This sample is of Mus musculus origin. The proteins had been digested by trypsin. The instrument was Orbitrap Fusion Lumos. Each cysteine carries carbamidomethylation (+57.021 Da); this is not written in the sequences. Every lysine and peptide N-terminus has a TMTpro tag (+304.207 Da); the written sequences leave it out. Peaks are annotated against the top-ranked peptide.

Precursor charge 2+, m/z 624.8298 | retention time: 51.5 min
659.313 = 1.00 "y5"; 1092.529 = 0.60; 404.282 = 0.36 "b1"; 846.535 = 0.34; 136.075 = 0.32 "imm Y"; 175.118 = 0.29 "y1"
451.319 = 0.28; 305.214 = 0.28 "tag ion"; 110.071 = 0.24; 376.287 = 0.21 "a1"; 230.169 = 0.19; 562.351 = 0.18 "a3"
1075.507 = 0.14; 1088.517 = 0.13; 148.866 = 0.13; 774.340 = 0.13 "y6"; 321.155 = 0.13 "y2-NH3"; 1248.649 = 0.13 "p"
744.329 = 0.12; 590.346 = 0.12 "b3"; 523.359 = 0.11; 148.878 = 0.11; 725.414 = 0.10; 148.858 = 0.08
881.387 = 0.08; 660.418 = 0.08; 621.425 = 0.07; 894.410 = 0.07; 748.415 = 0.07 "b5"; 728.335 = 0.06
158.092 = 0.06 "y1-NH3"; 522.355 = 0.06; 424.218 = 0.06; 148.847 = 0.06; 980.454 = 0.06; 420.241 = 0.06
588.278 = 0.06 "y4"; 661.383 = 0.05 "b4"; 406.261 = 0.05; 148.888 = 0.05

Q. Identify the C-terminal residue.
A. Arginine [R].

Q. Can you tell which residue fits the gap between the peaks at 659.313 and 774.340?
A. Taking the difference yields 115.027, in agreement with asparagine (N) with deamidation, residue mass 115.027.

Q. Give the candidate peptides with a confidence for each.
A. VAN(+0.98)ASYYR
Match confidence: high, 99%

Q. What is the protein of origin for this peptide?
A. U2 snRNP-associated SURP motif-containing protein (U2surp, Q6NV83), residues 609 to 616.

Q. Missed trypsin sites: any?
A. None were missed.

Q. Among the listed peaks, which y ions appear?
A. y1, y4, y5 and y6.

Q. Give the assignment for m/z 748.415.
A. m/z 748.415 = b5; the first 5 residues (VANAS), charge 1+.